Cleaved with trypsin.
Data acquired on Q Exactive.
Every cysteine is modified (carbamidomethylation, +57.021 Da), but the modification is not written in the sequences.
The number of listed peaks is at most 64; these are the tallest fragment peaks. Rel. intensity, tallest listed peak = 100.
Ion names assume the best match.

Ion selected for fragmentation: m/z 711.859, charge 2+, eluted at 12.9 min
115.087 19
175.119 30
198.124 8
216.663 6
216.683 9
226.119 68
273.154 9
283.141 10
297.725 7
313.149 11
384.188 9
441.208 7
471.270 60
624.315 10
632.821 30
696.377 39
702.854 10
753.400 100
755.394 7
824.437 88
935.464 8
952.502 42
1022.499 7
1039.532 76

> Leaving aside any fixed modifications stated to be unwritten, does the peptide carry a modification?
No, none to report.

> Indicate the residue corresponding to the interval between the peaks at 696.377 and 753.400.
Gap: 57.023 | Match: glycine (G) | Residue mass: 57.021

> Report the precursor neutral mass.
A neutral mass of 1421.703 Da follows from (m/z − 1.00728) × 2.

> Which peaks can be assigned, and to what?
ion	m/z
y1	175.119
y4	471.270
y6	696.377
y7	753.400
y8	824.437
y9	952.502
y10	1039.532
y12 2+	632.821
b4	384.188
y9-NH3	935.464
y10-NH3	1022.499
y12-NH3 2+	624.315
prec-H2O 2+	702.854
int PQ-CO	198.124
int PQ	226.119
int GPQ	283.141
int PQS	313.149
int PQSQ	441.208

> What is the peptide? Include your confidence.
TGPQSQAGPQPQAR 99%

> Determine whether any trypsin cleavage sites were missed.
No, none.